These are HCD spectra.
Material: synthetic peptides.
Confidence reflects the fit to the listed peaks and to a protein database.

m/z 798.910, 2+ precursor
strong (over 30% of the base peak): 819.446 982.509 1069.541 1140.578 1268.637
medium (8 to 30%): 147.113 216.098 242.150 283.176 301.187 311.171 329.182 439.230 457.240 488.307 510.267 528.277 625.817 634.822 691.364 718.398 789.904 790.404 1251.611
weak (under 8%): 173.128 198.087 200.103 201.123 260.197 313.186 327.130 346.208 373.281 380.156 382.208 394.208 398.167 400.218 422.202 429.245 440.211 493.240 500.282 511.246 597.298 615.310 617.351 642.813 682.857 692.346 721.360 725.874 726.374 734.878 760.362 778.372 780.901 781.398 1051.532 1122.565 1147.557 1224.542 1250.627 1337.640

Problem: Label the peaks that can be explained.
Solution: y1 +K (147.113), y2 +I (260.197), y3 +L (373.281), y4 +D (488.307), y5 +E (617.351), y6 +T (718.398), y7 +T (819.446), y8 +Y (982.509), y9 +S (1069.541), y10 +A (1140.578), y11 +Q (1268.637), y11++ (634.822), y12++ +L (691.364), y13++ +S (734.878), b3 +AGS (216.098), b4 +L (329.182), b5 +Q (457.240), b6 +A (528.277), b7 +S (615.310), b8 +Y (778.372), b12 (1224.542), y9-H2O (1051.532), y10-H2O (1122.565), y11-H2O (1250.627), y11-NH3 (1251.611), y11-H2O++ (625.817), y12-NH3++ (682.857), y13-H2O++ (725.874), y13-NH3++ (726.374), b3-H2O (198.087), b4-H2O (311.171), b5-H2O (439.230), b5-NH3 (440.211), b6-H2O (510.267), b6-NH3 (511.246), b7-H2O (597.298), b8-H2O (760.362), a4 (301.187), a5 (429.245), a6 (500.282), precursor-H2O++ (789.904), int SL-CO (173.128), int QA (200.103), int SL (201.123), int LQ (242.150), int LQA (313.186), int SLQA (400.218), precursor-H2O++ isotope (790.404)

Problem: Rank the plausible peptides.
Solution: AGSLQASYTTEDLIK
Confidence: near certain, 99%
Next best: none found

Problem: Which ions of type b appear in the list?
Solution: b3, b4, b5, b6, b7, b8 and b12.

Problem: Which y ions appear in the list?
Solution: y1, y2, y3, y4, y5, y6, y7, y8, y9, y10, y11, y12 and y13.